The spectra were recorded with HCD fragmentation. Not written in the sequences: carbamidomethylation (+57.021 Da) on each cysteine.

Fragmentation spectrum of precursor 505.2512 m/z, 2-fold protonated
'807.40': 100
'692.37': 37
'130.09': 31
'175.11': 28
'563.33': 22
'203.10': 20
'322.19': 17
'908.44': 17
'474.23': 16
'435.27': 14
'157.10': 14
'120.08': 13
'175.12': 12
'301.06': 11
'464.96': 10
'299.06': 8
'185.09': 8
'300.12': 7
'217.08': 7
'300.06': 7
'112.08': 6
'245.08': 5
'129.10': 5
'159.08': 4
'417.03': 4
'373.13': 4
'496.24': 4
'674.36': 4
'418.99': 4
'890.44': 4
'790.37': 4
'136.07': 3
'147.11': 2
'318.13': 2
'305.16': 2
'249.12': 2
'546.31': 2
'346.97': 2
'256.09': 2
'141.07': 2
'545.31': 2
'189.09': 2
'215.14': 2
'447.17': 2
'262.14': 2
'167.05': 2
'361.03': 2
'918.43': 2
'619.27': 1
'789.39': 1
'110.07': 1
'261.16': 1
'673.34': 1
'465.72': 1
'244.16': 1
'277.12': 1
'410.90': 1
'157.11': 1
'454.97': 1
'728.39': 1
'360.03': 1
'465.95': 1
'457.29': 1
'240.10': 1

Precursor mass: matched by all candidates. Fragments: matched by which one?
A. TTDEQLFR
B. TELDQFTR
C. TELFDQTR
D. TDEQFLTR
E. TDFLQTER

The answer is A. Matched b and y ion counts: 10 for A, 2 for B, 2 for C, 3 for D and 3 for E.

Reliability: secure
Annotation:
| m/z | ion |
|---|---|
| 120.08 | Imm-F |
| 157.11 | y1-H2O |
| 175.11 | a2 |
| 175.12 | y1 |
| 185.09 | b2-H2O |
| 189.09 | internal TD-CO |
| 203.10 | b2 |
| 217.08 | internal TD |
| 245.08 | internal DE |
| 261.16 | internal LF |
| 300.12 | b3-H2O |
| 305.16 | y2-NH3 |
| 318.13 | b3 |
| 322.19 | y2 |
| 373.13 | internal DEQ |
| 435.27 | y3 |
| 447.17 | b4 |
| 496.24 | precursor-H2O^2+ |
| 546.31 | y4-NH3 |
| 563.33 | y4 |
| 674.36 | y5-H2O |
| 692.37 | y5 |
| 789.39 | y6-H2O |
| 790.37 | y6-NH3 |
| 807.40 | y6 |
| 890.44 | y7-H2O |
| 908.44 | y7 |